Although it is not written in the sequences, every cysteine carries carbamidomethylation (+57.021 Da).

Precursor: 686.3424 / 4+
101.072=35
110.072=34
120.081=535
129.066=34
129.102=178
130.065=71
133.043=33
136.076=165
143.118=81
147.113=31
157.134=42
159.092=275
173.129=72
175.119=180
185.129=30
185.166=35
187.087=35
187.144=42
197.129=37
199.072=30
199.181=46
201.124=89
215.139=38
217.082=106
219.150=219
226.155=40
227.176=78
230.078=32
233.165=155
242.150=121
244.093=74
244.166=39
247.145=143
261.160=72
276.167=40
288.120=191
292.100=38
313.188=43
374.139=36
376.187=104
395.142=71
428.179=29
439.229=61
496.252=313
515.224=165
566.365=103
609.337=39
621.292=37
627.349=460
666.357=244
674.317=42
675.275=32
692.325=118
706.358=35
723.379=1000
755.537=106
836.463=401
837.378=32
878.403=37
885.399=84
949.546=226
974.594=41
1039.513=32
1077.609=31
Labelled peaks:
| m/z | ion |
|---|---|
| 101.072 | immonium Q |
| 120.081 | immonium F |
| 133.043 | immonium C(cam) |
| 136.076 | immonium Y |
| 157.134 | AL-CO internal |
| 159.092 | immonium W |
| 175.119 | y1+ |
| 185.129 | AL internal |
| 199.072 | SE-H2O internal |
| 199.181 | IL-CO internal |
| 217.082 | SE internal |
| 219.150 | a2+ |
| 227.176 | IL internal |
| 242.150 | LQ internal |
| 247.145 | b2+ |
| 276.167 | y2+ |
| 288.120 | SEA internal |
| 313.188 | ALQ internal |
| 439.229 | y3+ |
| 496.252 | y4+ |
| 609.337 | y5+ |
| 621.292 | b6+ |
| 666.357 | y6+ |
| 674.317 | b7-H2O+ |
| 692.325 | b7+ |
| 706.358 | y7-NH3+ |
| 723.379 | y7+ |
| 836.463 | y8+ |
| 878.403 | b8+ |
| 949.546 | y9+ |
| 1077.609 | y10+ |
Proposed peptide: VFSSEAAWQCVSEALQILGGLGYTR [confident]
Chemical formula: C122H188N32O38S | Theoretical neutral mass: 2741.3483 Da | Error: -2.8 ppm | Explained intensity: 66% | Bond coverage: 14 of 24 | Protein match: Complex I assembly factor ACAD9, mitochondrial (ACAD9, Q9H845) | Position in protein: 384-408 | Precursor neutral mass: 2741.340 Da | Order taken from the database: V1-F2, S3-A6, Q9-L15

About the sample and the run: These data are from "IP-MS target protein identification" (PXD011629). Sample details: material: SDS-PAGE gel band of immunoprecipitate; treatment: immunoprecipitation with monoclonal antibody; extract: antibody pull-down, in-gel digest. Protease used: trypsin. Fragmentation | HCD.